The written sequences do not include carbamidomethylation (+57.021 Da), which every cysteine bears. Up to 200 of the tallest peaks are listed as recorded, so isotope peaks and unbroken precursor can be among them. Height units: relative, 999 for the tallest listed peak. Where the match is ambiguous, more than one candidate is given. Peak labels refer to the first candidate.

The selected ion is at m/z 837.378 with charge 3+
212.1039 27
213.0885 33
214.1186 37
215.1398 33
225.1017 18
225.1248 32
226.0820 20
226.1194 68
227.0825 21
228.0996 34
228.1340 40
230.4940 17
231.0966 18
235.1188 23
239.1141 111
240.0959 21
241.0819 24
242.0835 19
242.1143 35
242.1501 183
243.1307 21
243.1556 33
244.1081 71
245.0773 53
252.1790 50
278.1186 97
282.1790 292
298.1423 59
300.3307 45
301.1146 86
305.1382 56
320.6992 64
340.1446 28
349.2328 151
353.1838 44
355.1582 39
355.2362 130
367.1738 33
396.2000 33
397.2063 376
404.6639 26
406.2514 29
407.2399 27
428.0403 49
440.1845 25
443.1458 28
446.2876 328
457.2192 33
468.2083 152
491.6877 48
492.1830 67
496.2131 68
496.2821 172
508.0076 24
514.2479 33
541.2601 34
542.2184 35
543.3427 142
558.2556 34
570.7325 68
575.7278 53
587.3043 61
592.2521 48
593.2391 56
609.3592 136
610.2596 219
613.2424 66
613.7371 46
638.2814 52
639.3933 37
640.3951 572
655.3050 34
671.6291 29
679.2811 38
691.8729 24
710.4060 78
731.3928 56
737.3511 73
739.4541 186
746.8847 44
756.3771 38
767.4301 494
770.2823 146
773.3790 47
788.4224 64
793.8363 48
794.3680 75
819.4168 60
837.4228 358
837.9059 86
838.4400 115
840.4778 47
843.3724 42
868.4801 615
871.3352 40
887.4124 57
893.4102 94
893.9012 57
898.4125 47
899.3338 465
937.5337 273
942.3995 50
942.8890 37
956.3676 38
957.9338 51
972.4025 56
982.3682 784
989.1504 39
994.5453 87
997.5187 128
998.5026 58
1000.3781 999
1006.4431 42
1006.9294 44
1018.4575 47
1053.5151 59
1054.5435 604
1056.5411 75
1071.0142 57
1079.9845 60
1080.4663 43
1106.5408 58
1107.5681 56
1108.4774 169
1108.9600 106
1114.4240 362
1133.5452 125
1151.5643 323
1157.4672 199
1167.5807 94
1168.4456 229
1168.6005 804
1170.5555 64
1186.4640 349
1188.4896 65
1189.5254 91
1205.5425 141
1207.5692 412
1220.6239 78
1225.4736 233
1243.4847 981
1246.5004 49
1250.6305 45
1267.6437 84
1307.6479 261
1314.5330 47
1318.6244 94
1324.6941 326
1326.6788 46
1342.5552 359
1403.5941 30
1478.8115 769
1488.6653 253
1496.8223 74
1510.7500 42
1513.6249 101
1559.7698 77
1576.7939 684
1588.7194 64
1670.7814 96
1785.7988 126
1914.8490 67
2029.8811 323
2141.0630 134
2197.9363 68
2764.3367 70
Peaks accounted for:
282.1790	y2 +MK[+4.0251]
397.2063	y3 +D
496.2821	y4 +V
609.3592	y5 +L
710.4060	y6 +T
767.4301	y7 +G
868.4801	y8 +T
997.5187	y9 +E
1054.5435	y10 +G
1168.6005	y11 +N
1267.6437	y12 +V
1510.7500	y14 +WG
239.1141	b2 +HT
367.1738	b3 +Q
496.2131	b4 +E
610.2596	b5 +N
770.2823	b6 +C
899.3338	b7 +E
1000.3781	b8 +T
1186.4640	b9 +W
1243.4847	b10 +G
1342.5552	b11 +V
1513.6249	b13 +NG
1151.5643	y11-NH3
1250.6305	y12-NH3
1307.6479	y13-NH3
746.8847	y14-H2O++
240.0959	b4-NH3++
592.2521	b5-H2O
593.2391	b5-NH3
982.3682	b8-H2O
491.6877	b8-H2O++
492.1830	b8-NH3++
1168.4456	b9-H2O
1225.4736	b10-H2O
613.2424	b10-H2O++
942.3995	b17-H2O++
942.8890	b17-NH3++
871.3352	a7
213.0885	int ET-H2O
214.1186	int VN
215.1398	int TL
231.0966	int ET
244.1081	int WG
301.1146	int NGE
457.2192	int WGVN
Best candidate: HTQENCETWGVNGETGTLVDMK[+4.0251]
Confidence: confident, 99%
Molecular formula: C103H156[2H]4N30O39S2 | Matched intensity: 47% | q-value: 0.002 | Protein: T-complex protein 1 subunit gamma (CCT3, P49368) | Observed mass: 2509.112 Da

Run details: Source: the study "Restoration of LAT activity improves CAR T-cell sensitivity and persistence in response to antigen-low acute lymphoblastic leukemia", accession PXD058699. Species of origin: Homo sapiens. Digestion of the proteins employed trypsin. Acquisition was done on Q Exactive HF-X. Charge deconvolution was applied to those fragments whose charge was readable.